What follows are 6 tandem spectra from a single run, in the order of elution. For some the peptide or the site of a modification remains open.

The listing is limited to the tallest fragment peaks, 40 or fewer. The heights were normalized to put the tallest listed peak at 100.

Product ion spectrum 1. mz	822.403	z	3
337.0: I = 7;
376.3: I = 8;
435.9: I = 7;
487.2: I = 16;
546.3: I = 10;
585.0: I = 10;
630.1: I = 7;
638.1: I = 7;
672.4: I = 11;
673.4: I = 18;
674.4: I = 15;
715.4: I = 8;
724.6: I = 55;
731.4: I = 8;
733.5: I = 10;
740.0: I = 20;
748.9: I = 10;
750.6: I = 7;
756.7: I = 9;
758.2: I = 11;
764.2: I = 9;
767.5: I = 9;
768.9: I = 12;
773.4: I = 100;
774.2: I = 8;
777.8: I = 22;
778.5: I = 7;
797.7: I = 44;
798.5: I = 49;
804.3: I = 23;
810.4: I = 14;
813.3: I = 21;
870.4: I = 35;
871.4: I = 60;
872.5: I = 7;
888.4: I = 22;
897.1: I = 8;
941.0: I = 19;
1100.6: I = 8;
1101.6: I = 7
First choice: [+229.1629]-SS[+79.9663]TPSHGQTTATEPTPAQ[+0.9840]K[+229.1629]
How sure: 30%
Close rivals: [+229.1629]-SST[+79.9663]PSHGQTTATEPTPAQK[+229.1629] with an M+1 precursor, probability 25%; [+229.1629]-SS[+79.9663]TPSHGQTTATEPTPAQK[+229.1629] with an M+1 precursor, probability 15%; [+229.1629]-SSTPS[+79.9663]HGQTTATEPTPAQK[+229.1629] with an M+1 precursor, probability 5%
Observed mass: 2464.187 Da
Fragment matches for the leading candidate:
337.0: I = 7 y4++;
376.3: I = 8 y1+;
435.9: I = 7 n/a;
487.2: I = 16 b3-H3PO4+ or y2-H2O+;
546.3: I = 10 b8++;
585.0: I = 10 b3+;
630.1: I = 7 n/a;
638.1: I = 7 b10-H2O++;
672.4: I = 11 n/a;
673.4: I = 18 y4+;
674.4: I = 15 n/a;
715.4: I = 8 n/a;
724.6: I = 55 b12-H2O++ or b12-NH3++;
731.4: I = 8 n/a;
733.5: I = 10 b12++;
740.0: I = 20 n/a;
748.9: I = 10 b13-H3PO4++;
750.6: I = 7 n/a;
756.7: I = 9 n/a;
758.2: I = 11 n/a;
764.2: I = 9 n/a;
767.5: I = 9 n/a;
768.9: I = 12 n/a;
773.4: I = 100 n/a;
774.2: I = 8 n/a;
777.8: I = 22 n/a;
778.5: I = 7 n/a;
797.7: I = 44 b13++;
798.5: I = 49 n/a;
804.3: I = 23 n/a;
810.4: I = 14 n/a;
813.3: I = 21 n/a;
870.4: I = 35 n/a;
871.4: I = 60 y6+;
872.5: I = 7 y6+ iso1;
888.4: I = 22 n/a;
897.1: I = 8 b15++;
941.0: I = 19 y16++;
1100.6: I = 8 n/a;
1101.6: I = 7 n/a

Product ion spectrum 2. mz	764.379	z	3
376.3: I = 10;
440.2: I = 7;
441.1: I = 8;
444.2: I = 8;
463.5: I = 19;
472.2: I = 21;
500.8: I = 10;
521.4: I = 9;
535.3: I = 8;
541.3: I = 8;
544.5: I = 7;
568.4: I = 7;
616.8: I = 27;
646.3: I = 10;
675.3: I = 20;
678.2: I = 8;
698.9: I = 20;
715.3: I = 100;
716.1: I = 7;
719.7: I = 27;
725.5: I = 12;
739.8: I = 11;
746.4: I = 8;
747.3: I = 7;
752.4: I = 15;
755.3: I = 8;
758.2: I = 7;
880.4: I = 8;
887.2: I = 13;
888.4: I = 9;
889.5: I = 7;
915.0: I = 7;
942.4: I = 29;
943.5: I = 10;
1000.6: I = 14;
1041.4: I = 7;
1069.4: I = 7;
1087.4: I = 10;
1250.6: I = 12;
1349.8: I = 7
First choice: [+229.1629]-SQAN[+0.9840]GAGALSYVS[+79.9663]PNTSK[+229.1629]
How sure: 50%
Observed mass: 2290.115 Da
Fragment matches:
376.3: I = 10 y1+;
440.2: I = 7 n/a;
441.1: I = 8 n/a;
444.2: I = 8 b8++;
463.5: I = 19 y2+;
472.2: I = 21 y7-H3PO4++ or y6++;
500.8: I = 10 b9++;
521.4: I = 9 y7++;
535.3: I = 8 b10-H2O++;
541.3: I = 8 n/a;
544.5: I = 7 b10++;
568.4: I = 7 n/a;
616.8: I = 27 b11-H2O++;
646.3: I = 10 y9++;
675.3: I = 20 b12++;
678.2: I = 8 y4+;
698.9: I = 20 n/a;
715.3: I = 100 n/a;
716.1: I = 7 n/a;
719.7: I = 27 n/a;
725.5: I = 12 n/a;
739.8: I = 11 n/a;
746.4: I = 8 n/a;
747.3: I = 7 n/a;
752.4: I = 15 n/a;
755.3: I = 8 n/a;
758.2: I = 7 n/a;
880.4: I = 8 n/a;
887.2: I = 13 b8+;
888.4: I = 9 n/a;
889.5: I = 7 n/a;
915.0: I = 7 n/a;
942.4: I = 29 y6+;
943.5: I = 10 n/a;
1000.6: I = 14 b9+;
1041.4: I = 7 y7+;
1069.4: I = 7 n/a;
1087.4: I = 10 b10+;
1250.6: I = 12 b11+;
1349.8: I = 7 b12+

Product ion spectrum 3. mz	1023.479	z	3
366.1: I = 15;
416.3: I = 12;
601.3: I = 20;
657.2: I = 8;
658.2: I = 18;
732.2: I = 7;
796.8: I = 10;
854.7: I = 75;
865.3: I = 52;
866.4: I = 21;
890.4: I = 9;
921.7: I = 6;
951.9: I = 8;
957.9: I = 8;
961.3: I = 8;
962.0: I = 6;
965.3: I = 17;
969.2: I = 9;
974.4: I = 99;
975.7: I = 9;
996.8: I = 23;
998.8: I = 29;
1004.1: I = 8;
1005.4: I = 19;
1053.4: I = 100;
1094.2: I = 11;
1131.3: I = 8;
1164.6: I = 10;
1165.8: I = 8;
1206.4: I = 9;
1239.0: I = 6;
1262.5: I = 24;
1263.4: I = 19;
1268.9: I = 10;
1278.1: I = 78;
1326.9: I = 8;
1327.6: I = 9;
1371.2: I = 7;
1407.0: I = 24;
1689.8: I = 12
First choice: [+229.1629]-SVPQSGPTVRPQEDAWAS[+79.9663]PGAYGMGGR with an M+1 precursor
How sure: 85%
Formula: C126[13C]4H201N37[15N]O44PS | Observed mass: 3067.415 Da (M+1 peak)
Fragment matches:
366.1: I = 15 n/a;
416.3: I = 12 b2+;
601.3: I = 20 n/a;
657.2: I = 8 n/a;
658.2: I = 18 n/a;
732.2: I = 7 b12++;
796.8: I = 10 b13++;
854.7: I = 75 b14++;
865.3: I = 52 y9+;
866.4: I = 21 y9+ iso1;
890.4: I = 9 b15++;
921.7: I = 6 n/a;
951.9: I = 8 n/a;
957.9: I = 8 n/a;
961.3: I = 8 n/a;
962.0: I = 6 n/a;
965.3: I = 17 n/a;
969.2: I = 9 n/a;
974.4: I = 99 b16-H2O++ or b16-NH3++;
975.7: I = 9 n/a;
996.8: I = 23 n/a;
998.8: I = 29 n/a;
1004.1: I = 8 n/a;
1005.4: I = 19 y11-H3PO4+;
1053.4: I = 100 b18-H3PO4++;
1094.2: I = 11 n/a;
1131.3: I = 8 n/a;
1164.6: I = 10 n/a;
1165.8: I = 8 n/a;
1206.4: I = 9 n/a;
1239.0: I = 6 n/a;
1262.5: I = 24 y13-H3PO4+;
1263.4: I = 19 y13-H3PO4+ iso1;
1268.9: I = 10 n/a;
1278.1: I = 78 y24++;
1326.9: I = 8 y25++;
1327.6: I = 9 y26-H3PO4++;
1371.2: I = 7 n/a;
1407.0: I = 24 n/a;
1689.8: I = 12 b14-H2O+

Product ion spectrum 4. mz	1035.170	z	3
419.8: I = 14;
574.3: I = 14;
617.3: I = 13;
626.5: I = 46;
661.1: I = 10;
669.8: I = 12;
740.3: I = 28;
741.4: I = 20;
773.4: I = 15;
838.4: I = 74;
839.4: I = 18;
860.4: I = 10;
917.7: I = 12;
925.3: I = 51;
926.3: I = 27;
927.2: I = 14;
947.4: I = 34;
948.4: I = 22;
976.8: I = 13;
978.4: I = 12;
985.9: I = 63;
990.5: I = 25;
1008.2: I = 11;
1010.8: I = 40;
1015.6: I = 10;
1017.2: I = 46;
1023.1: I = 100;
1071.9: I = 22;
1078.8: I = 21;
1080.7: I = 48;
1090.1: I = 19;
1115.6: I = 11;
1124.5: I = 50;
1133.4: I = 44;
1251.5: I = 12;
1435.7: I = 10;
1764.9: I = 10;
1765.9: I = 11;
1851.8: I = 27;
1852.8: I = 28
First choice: [+229.1629]-VPYLASSPSTSDGGTDSPGTASPS[+79.9663]PTK[+229.1629] with an M+1 precursor
How sure: 90%
Formula: C124[13C]8H211N30[15N]2O51P | Observed mass: 3102.488 Da (M+1 peak)
Fragment matches:
419.8: I = 14 y5++;
574.3: I = 14 y3+;
617.3: I = 13 n/a;
626.5: I = 46 y10++;
661.1: I = 10 n/a;
669.8: I = 12 y11++;
740.3: I = 28 y5-H3PO4+;
741.4: I = 20 n/a;
773.4: I = 15 b5+;
838.4: I = 74 y5+;
839.4: I = 18 y5+ iso1;
860.4: I = 10 b6+;
917.7: I = 12 b17-H2O++;
925.3: I = 51 y6+;
926.3: I = 27 n/a;
927.2: I = 14 n/a;
947.4: I = 34 b7+;
948.4: I = 22 b7+ iso1;
976.8: I = 13 n/a;
978.4: I = 12 y7-H2O+;
985.9: I = 63 n/a;
990.5: I = 25 n/a;
1008.2: I = 11 n/a;
1010.8: I = 40 n/a;
1015.6: I = 10 n/a;
1017.2: I = 46 n/a;
1023.1: I = 100 n/a;
1071.9: I = 22 n/a;
1078.8: I = 21 y20++;
1080.7: I = 48 b21-H2O++;
1090.1: I = 19 n/a;
1115.6: I = 11 n/a;
1124.5: I = 50 b22-H2O++ or b22-NH3++;
1133.4: I = 44 b22++;
1251.5: I = 12 y10+;
1435.7: I = 10 y12-H2O+;
1764.9: I = 10 n/a;
1765.9: I = 11 n/a;
1851.8: I = 27 b17+;
1852.8: I = 28 b17+ iso1

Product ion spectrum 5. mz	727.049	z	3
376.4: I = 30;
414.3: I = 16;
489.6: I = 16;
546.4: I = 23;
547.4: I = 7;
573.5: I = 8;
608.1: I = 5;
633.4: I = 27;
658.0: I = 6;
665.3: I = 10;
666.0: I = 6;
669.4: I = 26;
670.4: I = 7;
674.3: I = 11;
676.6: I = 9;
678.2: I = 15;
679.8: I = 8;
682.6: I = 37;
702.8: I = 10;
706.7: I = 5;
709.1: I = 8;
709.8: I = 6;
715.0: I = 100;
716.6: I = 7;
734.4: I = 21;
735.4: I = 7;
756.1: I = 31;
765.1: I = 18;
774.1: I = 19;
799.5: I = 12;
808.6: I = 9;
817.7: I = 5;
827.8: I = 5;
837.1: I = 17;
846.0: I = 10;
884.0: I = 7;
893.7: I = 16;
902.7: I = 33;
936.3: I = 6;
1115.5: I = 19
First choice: [+229.1629]-PSPGTPTS[+79.9663]PSNLTSGLK[+229.1629]
How sure: 85%
Close rivals: [+229.1629]-PSPGTPTSPS[+79.9663]NLTSGLK[+229.1629], probability 5%; [+229.1629]-PSPGTPT[+79.9663]SPSNLTSGLK[+229.1629], probability 5%
Positional isomers that this scan does not fully resolve.
Formula: C86[13C]8H158N21[15N]2O33P | Observed mass: 2178.125 Da
Fragment matches for the leading candidate:
376.4: I = 30 y1+;
414.3: I = 16 b2+;
489.6: I = 16 n/a;
546.4: I = 23 y3+;
547.4: I = 7 y3+ iso1;
573.5: I = 8 y9++;
608.1: I = 5 y10-H3PO4++;
633.4: I = 27 y4+;
658.0: I = 6 b11-H2O++;
665.3: I = 10 n/a;
666.0: I = 6 n/a;
669.4: I = 26 b5+;
670.4: I = 7 b5+ iso1;
674.3: I = 11 b12-H3PO4++;
676.6: I = 9 n/a;
678.2: I = 15 n/a;
679.8: I = 8 n/a;
682.6: I = 37 n/a;
702.8: I = 10 n/a;
706.7: I = 5 n/a;
709.1: I = 8 n/a;
709.8: I = 6 n/a;
715.0: I = 100 n/a;
716.6: I = 7 y5-H2O+;
734.4: I = 21 y5+;
735.4: I = 7 y5+ iso1;
756.1: I = 31 y12++;
765.1: I = 18 b13-H2O++;
774.1: I = 19 b13++;
799.5: I = 12 n/a;
808.6: I = 9 b14-H2O++;
817.7: I = 5 n/a;
827.8: I = 5 n/a;
837.1: I = 17 b15-H2O++;
846.0: I = 10 b15++;
884.0: I = 7 n/a;
893.7: I = 16 n/a;
902.7: I = 33 b16++;
936.3: I = 6 n/a;
1115.5: I = 19 n/a

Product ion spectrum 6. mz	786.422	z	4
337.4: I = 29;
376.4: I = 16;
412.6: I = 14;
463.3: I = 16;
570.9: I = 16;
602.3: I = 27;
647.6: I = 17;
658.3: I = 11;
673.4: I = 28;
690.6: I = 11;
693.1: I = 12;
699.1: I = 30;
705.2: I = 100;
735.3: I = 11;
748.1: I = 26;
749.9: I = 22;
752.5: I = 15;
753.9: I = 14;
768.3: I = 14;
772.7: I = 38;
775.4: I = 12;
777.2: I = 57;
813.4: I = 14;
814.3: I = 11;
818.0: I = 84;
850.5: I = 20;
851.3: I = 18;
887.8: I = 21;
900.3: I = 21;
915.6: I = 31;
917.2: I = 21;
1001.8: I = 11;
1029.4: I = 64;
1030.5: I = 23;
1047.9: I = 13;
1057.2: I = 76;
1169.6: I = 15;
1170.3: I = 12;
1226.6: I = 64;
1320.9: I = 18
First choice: [+229.1629]-ITLTEIEPSVETTTQEK[+229.1629]T[+79.9663]PEK[+229.1629] with an M+1 precursor
How sure: 90%
Formula: C126[13C]12H233N27[15N]3O49P | Observed mass: 3141.659 Da (M+1 peak)
Fragment matches:
337.4: I = 29 n/a;
376.4: I = 16 y1+;
412.6: I = 14 n/a;
463.3: I = 16 n/a;
570.9: I = 16 y5++;
602.3: I = 27 y3+;
647.6: I = 17 n/a;
658.3: I = 11 b4+;
673.4: I = 28 n/a;
690.6: I = 11 n/a;
693.1: I = 12 n/a;
699.1: I = 30 n/a;
705.2: I = 100 y14+++;
735.3: I = 11 n/a;
748.1: I = 26 y15+++;
749.9: I = 22 y8++;
752.5: I = 15 n/a;
753.9: I = 14 n/a;
768.3: I = 14 n/a;
772.7: I = 38 n/a;
775.4: I = 12 n/a;
777.2: I = 57 n/a;
813.4: I = 14 b13-H2O++;
814.3: I = 11 n/a;
818.0: I = 84 n/a;
850.5: I = 20 n/a;
851.3: I = 18 n/a;
887.8: I = 21 n/a;
900.3: I = 21 b6+ or y19+++;
915.6: I = 31 y11++;
917.2: I = 21 n/a;
1001.8: I = 11 b16++;
1029.4: I = 64 b7+;
1030.5: I = 23 b7+ iso1;
1047.9: I = 13 y14-H2O++;
1057.2: I = 76 y14++;
1169.6: I = 15 n/a;
1170.3: I = 12 n/a;
1226.6: I = 64 n/a;
1320.9: I = 18 n/a

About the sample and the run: Sample organism: Homo sapiens. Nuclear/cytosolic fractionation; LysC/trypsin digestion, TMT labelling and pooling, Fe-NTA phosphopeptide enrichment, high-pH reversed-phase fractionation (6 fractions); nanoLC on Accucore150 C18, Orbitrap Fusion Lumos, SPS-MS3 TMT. Sample details: strain: HEK293T; material: cells; extract: phosphopeptide enrichment (Fe-NTA); fraction: 6. enzyme=trypsin. Instrument = Orbitrap Fusion Lumos; fragmentation = CID. Fragment masses are of low resolution, good to about 0.5 m/z.